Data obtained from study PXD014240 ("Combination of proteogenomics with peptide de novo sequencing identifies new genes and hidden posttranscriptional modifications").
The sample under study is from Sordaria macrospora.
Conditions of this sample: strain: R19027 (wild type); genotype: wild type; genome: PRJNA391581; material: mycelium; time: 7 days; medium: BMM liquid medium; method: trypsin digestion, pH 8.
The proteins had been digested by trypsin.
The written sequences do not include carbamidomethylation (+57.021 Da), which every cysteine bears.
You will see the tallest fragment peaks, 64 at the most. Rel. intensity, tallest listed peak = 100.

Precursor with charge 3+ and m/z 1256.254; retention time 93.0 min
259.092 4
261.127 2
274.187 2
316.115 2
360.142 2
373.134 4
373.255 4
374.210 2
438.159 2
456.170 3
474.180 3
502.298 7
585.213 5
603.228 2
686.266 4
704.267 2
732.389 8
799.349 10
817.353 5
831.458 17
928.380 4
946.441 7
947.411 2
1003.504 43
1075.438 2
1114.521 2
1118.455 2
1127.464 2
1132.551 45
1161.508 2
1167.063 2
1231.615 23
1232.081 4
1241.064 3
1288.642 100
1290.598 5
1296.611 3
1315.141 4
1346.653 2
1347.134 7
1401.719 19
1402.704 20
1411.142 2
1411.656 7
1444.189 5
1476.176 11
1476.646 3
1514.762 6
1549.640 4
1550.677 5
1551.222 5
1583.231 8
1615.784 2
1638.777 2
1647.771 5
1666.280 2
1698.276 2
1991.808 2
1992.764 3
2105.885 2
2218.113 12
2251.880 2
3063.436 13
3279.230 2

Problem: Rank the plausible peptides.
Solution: GGEETETLEETEEDSREALM(ox)ILGVEGDVTEEVVR 99%

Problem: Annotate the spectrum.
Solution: y12 = 1288.642, y10 = 1132.551, y9 = 1003.504, y11 = 1231.615, y13 = 1401.719, y7 = 831.458, y27 = 3063.436, y20 = 2218.113, b8-H2O = 799.349, y6 = 732.389, y4 = 502.298, b6-H2O = 585.213, b8 = 817.353, b4 = 373.134, y3 = 373.255, int(EE) = 259.092, b7-H2O = 686.266, b9-H2O = 928.380, b5 = 474.180, b5-H2O = 456.170, y29-NH3++ = 1638.777, b20-NH3++ = 1118.455, int(LM(ox)I) = 374.210, b26++ = 1411.142, y24++ = 1346.653, int(LM(ox)) = 261.127, int(EET) = 360.142, b10 = 1075.438, b19 = 2105.885, y10-H2O = 1114.521, b6 = 603.228, int(GEE) = 316.115, b7 = 704.267, y2 = 274.187

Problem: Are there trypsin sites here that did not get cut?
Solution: Cleavage was missed after R16, for a total of 1.

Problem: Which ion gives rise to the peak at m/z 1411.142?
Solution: m/z 1411.142 is assigned as b26++, that is, the first 26 residues (GGEETETLEETEEDSREALMILGVEG), charge 2+.

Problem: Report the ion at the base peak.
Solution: mz=1288.642; ion=y12; description=the last 12 residues (GVEGDVTEEVVR), charge 1+

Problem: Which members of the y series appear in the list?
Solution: y2, y3, y4, y6, y7, y9, y10, y11, y12, y13, y20, y24 and y27.